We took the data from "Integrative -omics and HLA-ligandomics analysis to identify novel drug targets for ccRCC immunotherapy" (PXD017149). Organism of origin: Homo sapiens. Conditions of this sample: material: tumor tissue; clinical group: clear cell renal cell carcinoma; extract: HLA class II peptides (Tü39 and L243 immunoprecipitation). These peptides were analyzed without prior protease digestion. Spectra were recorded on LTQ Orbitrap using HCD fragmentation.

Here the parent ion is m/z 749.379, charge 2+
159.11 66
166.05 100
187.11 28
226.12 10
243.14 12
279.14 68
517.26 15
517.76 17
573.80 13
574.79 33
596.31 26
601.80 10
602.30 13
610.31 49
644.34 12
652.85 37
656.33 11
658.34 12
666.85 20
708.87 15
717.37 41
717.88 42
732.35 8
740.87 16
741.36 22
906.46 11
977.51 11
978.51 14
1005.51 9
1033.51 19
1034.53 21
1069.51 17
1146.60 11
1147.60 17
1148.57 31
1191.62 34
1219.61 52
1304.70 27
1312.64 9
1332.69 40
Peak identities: 166.05 -> y1 +M(ox) | 279.14 -> y2 +L | 1069.51 -> y10 | 656.33 -> y12^2 +NK | 187.11 -> b2 +SV | 977.51 -> b9 | 1034.53 -> b10 +G | 1148.57 -> b11 +N | 574.79 -> b11^2 | 1219.61 -> b12 +A | 610.31 -> b12^2 | 1332.69 -> b13 +L | 666.85 -> b13^2 | 1005.51 -> y10-CH4SO | 601.80 -> b12-NH3^2 | 658.34 -> b13-NH3^2 | 159.11 -> a2 | 1191.62 -> a12 | 1304.70 -> a13 | 717.37 -> precursor-CH4SO^2 | 740.87 -> precursor-NH3^2 | 243.14 -> internal NK | 602.30 -> b12-NH3^2 M+1 | 717.88 -> precursor-CH4SO^2 M+1 | 741.36 -> precursor-NH3^2 M+1
Proposed peptide: SVNKYRGTAGNALM(ox)
Posterior probability: 0.99
PTMs: oxidation on M14
Molecular formula: C62H104N20O21S
Calculated monoisotopic mass: 1496.7406 Da
Matched intensity: 77%
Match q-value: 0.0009
Species: Homo sapiens
Stretches of unproven order: S1-V2, N3-K4, Y5-A9